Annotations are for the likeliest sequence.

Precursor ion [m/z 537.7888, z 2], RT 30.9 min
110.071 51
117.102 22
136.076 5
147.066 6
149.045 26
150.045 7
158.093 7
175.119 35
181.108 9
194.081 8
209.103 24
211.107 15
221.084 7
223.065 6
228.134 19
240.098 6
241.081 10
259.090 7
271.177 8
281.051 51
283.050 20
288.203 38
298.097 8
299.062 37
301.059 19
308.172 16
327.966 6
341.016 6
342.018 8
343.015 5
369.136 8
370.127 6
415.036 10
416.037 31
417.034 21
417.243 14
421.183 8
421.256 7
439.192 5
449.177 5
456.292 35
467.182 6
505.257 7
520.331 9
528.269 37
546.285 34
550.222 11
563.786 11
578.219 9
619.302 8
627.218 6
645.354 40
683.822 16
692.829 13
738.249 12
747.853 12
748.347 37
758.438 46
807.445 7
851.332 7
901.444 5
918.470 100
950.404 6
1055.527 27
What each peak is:
175.119 y1
288.203 y2
417.243 y3
546.285 y4
645.354 y5
758.438 y6
918.470 y7
158.093 y1-NH3
271.177 y2-NH3
528.269 y4-H2O
901.444 y7-NH3
Putative peptide: RC[+57.0215]LVEELR, high
Bond coverage: 7 of 7
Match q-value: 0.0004
Neutral mass: 1073.563 Da
Peptide ends: one end was not made by the enzyme
Order taken from the database: none

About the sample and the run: The sample was sourced from Bos taurus. The sample: strain: Holstein; material: rumen epithelium. Proteins were proteolysed with trypsin. The fragmentation method was HCD, and the measurements were made on Q Exactive HF.